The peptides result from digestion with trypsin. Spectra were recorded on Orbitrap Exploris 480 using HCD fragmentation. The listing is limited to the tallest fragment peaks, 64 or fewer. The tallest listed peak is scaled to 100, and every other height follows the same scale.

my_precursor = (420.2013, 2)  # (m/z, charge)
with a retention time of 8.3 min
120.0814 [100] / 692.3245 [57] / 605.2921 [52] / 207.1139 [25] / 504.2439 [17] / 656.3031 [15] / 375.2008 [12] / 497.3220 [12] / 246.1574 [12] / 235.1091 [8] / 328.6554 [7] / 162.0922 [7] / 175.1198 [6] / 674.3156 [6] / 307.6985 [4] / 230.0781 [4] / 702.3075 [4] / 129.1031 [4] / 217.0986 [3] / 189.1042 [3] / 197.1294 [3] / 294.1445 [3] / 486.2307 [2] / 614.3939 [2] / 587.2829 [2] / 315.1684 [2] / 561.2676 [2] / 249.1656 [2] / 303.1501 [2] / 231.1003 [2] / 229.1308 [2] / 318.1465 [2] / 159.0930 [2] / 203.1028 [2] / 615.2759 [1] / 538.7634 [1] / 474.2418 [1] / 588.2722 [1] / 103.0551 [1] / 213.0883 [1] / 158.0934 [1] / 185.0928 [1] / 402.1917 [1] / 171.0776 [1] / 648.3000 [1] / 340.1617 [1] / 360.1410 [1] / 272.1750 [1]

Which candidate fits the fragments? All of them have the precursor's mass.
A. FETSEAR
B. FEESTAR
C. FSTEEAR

FSTEEAR (C).

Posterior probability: 0.99
Labelled peaks: 120.0814 (imm(F)); 158.0934 (y1-NH3); 175.1198 (y1); 203.1028 (int(TE-CO)); 207.1139 (a2); 213.0883 (int(TE-H2O)); 217.0986 (b2-H2O); 229.1308 (y2-NH3); 231.1003 (int(TE)); 235.1091 (b2); 246.1574 (y2); 294.1445 (y5-H2O^2+); 303.1501 (y5^2+); 318.1465 (b3-H2O); 360.1410 (int(TEE)); 375.2008 (y3); 486.2307 (y4-H2O); 504.2439 (y4); 587.2829 (y5-H2O); 605.2921 (y5); 674.3156 (y6-H2O); 692.3245 (y6)